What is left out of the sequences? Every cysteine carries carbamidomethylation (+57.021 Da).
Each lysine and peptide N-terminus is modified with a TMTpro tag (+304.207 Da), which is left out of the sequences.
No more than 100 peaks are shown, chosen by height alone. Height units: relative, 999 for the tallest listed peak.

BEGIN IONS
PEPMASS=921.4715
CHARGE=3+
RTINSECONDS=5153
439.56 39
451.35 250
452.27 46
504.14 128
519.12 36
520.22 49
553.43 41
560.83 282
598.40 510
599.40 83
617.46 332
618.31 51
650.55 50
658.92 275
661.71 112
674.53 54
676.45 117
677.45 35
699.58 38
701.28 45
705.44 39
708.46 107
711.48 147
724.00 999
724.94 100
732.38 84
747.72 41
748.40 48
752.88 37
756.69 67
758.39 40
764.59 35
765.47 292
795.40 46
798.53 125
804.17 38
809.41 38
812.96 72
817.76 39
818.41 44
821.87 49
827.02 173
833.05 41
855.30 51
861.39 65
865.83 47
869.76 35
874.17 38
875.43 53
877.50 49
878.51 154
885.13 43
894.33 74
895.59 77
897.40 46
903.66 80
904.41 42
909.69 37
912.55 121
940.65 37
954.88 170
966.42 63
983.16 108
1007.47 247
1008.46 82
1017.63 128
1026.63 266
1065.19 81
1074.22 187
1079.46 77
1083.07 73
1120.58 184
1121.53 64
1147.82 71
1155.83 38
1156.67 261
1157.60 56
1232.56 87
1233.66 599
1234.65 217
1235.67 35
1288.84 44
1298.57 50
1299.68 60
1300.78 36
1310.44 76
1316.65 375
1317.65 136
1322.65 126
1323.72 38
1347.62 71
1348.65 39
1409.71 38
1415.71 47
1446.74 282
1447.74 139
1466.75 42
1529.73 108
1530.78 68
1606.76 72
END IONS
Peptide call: GQCDLELINVCN[Deamidated]ENSLFK, high, 98%
Mods: deamidation on N12; Calculated monoisotopic mass: 2761.3912 Da; Mass error: +0.5 ppm; Bond coverage: 11 of 17; Protein match: Clathrin heavy chain 1 (CLTC, Q00610); Position in protein: 924-941; Observed mass: 2761.393 Da
Peak annotations: 451.35 -> y1, 598.40 -> y2, 711.48 -> y3, 798.53 -> y4, 912.55 -> y5, 1156.67 -> y7, 1316.65 -> y8, 658.92 -> y8^2, 1415.71 -> y9, 708.46 -> y9^2, 1529.73 -> y10, 1007.47 -> b6, 1120.58 -> b7, 560.83 -> b7^2, 1233.66 -> b8, 617.46 -> b8^2, 1347.62 -> b9, 1446.74 -> b10, 724.00 -> b10^2, 1606.76 -> b11, 983.16 -> b14^2, 1026.63 -> b15^2, 1083.07 -> b16^2, 1299.68 -> y8-NH3, 1017.63 -> b15-H2O^2, 1074.22 -> b16-H2O^2, 765.47 -> b4 or y10^2, 878.51 -> b5 or y12^2, 452.27 -> y1 M+1, 599.40 -> y2 M+1, 1008.46 -> b6 M+1, 1121.53 -> b7 M+1, 1157.60 -> y7 M+1, 1234.65 -> b8 M+1, 1300.78 -> y8-NH3 M+1, 1317.65 -> y8 M+1, 1348.65 -> b9 M+1, 1447.74 -> b10 M+1, 1530.78 -> y10 M+1

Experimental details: The sample analysed here came from Homo sapiens. Sample details: material: retina (macular punch inferior to fovea); mixed in multiplex: post-mortem interval 12 h and 18 h, 7 donors; fraction: high pH fraction 26% acetonitrile. Proteins were proteolysed with trypsin. Fragment spectra were generated by CID and measured on Orbitrap Eclipse. Fragment m/z values are accurate only to about 0.5.